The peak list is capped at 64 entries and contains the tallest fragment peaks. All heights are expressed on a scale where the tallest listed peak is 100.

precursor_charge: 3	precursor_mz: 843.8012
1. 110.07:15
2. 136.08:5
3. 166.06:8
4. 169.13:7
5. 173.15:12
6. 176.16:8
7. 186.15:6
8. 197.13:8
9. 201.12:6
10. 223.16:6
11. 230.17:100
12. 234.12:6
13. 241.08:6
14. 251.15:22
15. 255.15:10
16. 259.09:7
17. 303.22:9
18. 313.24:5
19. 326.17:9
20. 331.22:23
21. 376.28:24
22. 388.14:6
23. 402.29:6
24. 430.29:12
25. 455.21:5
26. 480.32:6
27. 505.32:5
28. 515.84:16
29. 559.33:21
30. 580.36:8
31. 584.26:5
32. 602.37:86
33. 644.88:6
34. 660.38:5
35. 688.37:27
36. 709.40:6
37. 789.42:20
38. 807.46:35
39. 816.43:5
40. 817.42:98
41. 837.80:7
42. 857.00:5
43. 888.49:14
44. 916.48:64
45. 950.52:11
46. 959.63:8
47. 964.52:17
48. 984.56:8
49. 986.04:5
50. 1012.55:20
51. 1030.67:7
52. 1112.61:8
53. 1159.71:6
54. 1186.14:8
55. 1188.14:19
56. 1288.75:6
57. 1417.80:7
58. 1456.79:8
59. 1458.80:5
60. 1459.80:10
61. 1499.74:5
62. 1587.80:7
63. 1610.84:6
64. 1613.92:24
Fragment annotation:
cleaved tag: 230.17
b5: 817.42
y3: 602.37
b6: 916.48
y10^2: 807.46
b4: 688.37
y1: 376.28
y10: 1613.92
b1: 331.22
b3: 559.33
a5: 789.42
b13^2: 964.52
y5^2: 515.84
a6: 888.49
b2: 430.29
int EVP: 326.17
a1: 303.22
y6^2: 580.36
y4: 959.63
int VP: 197.13
b8: 1112.61
y5: 1030.67
int EE: 259.09
prec-H2O^3: 837.80
y8: 1417.80
int VP-CO: 169.13
y7: 1288.75
a2: 402.29
y4^2: 480.32
y7^2: 644.88
int EEE: 388.14
int EE-H2O: 241.08
y8^2: 709.40
y6: 1159.71
a4: 660.38
int PVEEE: 584.26
y2: 505.32
y13^2: 986.04
y11^2: 857.00
int EEVP: 455.21
b11: 1499.74
Peptide call: [+229.1629]-TVEEEVPVEEEAK[+229.1629]PEK[+229.1629]
Chance of being right: 99%
Could also be: none in contention
Molecular formula: C103[13C]12H188N21[15N]3O38
Monoisotopic mass: 2528.3830 Da
Precursor mass error: -0.5 ppm
Explained intensity: 77%
Backbone bonds with an ion: 14 of 15
Measured neutral mass: 2528.382 Da
Residues whose order the peaks leave open: P7-V8

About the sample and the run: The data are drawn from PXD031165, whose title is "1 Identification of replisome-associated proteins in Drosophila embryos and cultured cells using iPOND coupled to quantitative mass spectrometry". Organism(s): Drosophila melanogaster. Sample conditions: extract: iPOND streptavidin pull-down of EdU-labelled nascent chromatin; multiplexed conditions: EdU pulse and thymidine chase replicates. Digestion: trypsin. Fragmentation by HCD.